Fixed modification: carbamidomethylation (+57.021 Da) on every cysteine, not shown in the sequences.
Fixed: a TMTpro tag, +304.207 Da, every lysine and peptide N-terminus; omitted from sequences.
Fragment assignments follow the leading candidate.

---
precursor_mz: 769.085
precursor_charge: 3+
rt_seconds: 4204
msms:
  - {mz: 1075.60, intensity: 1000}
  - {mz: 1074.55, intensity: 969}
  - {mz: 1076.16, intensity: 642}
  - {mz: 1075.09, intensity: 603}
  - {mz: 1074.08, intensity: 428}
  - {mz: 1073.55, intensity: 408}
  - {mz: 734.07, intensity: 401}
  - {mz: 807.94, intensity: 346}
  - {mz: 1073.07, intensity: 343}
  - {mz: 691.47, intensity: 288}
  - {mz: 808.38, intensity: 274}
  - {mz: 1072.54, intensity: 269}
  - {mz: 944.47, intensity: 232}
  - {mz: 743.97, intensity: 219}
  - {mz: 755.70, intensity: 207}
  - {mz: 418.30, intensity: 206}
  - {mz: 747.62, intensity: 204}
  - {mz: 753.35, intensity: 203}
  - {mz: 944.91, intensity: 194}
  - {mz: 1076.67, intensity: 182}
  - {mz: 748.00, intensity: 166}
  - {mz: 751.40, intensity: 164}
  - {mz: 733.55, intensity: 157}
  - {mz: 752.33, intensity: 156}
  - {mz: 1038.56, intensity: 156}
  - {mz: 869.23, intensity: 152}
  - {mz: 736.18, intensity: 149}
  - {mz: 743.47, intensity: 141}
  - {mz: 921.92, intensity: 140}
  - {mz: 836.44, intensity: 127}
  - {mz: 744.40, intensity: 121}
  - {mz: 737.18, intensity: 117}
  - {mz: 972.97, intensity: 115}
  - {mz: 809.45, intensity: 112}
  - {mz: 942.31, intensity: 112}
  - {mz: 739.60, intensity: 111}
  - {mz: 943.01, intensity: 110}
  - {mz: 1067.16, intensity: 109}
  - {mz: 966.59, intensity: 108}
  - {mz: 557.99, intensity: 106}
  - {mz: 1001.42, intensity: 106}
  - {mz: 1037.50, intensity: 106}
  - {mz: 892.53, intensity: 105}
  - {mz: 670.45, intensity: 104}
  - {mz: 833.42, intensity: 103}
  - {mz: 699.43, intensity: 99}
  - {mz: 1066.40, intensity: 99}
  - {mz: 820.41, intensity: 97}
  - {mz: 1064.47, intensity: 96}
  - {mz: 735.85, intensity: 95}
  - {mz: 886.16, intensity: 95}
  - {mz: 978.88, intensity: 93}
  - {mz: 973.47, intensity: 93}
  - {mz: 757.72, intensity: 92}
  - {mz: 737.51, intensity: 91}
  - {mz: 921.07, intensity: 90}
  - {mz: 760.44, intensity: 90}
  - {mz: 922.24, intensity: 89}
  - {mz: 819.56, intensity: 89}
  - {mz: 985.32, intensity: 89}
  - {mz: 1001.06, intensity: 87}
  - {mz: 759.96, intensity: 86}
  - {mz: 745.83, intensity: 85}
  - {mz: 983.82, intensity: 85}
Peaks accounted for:
819.56: y7
966.59: y8
743.47: y10^2
807.94: y11^2
944.47: y14^2
418.30: b1
691.47: b4
820.41: b5
670.45: b7^2
836.44: b10^2
886.16: b11^2
1066.40: b14^2
Top hit: LGTDESKFNAVLCSR 99%
Chemical formula: C87[13C]14H167N23[15N]4O31S | Theoretical neutral mass: 2304.2393 Da | Matched intensity: 15% | Cleavages seen: 8 of 14 | From protein: Annexin A11 (ANXA11, P50995) | Species: Homo sapiens | Residues the ladder does not order: G2-D4, S6-K7, N9-A10, L12-S14

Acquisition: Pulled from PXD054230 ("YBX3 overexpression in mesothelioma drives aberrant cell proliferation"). The sample analysed here came from Homo sapiens. OOPS (AGPC phase partition) interfaces and inputs solubilised in RapiGest, reduced, alkylated, trypsin digested, TMTpro labelled, high-pH reverse-phase fractionated; nano-LC C18 on Orbitrap Eclipse, DDA with TMT MS2/MS3. The sample: material: cultured cells; mixed conditions: mesothelioma patient-derived cell lines 7T, 8T, 13T and healthy primary control cells. Enzyme used for proteolysis: trypsin. The experiment used CID for fragmentation. Fragment m/z values are accurate only to about 0.5.